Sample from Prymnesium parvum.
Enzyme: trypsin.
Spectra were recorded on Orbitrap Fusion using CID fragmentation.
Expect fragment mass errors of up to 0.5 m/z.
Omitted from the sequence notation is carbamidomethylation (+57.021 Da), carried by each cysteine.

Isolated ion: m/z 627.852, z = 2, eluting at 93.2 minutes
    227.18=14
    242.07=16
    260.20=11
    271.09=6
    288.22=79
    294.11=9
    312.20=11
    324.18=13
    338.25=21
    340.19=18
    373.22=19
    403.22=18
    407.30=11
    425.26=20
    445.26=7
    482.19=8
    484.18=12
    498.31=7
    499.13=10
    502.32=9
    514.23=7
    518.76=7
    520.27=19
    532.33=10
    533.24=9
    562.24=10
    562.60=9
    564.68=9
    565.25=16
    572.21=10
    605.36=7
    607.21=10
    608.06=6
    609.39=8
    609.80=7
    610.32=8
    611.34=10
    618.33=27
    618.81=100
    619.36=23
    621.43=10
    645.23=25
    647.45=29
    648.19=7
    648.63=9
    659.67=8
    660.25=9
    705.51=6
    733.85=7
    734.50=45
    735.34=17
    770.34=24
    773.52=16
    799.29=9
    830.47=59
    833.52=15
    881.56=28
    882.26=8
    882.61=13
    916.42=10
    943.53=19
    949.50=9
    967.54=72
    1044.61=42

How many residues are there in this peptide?
Its length is 11 residues.

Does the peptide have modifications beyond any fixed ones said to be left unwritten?
Modifications to report: none.

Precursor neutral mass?
Evaluating 2 × (m/z − 1.00728) gives 1253.689 Da.

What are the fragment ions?
y2: 288.22
y3: 403.22
y4: 532.33
y5: 645.23
y6: 773.52
y7: 830.47
y8: 943.53
y9: 1044.61
b3: 312.20
b4: 425.26
b5: 482.19
b9: 967.54
y2-17: 271.09
y4-18: 514.23
b3-18: 294.11
b4-18: 407.30
b7-18: 705.51
b9-18: 949.50
p-18^2: 618.81

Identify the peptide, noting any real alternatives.
PLTLGQLEDIR (99%)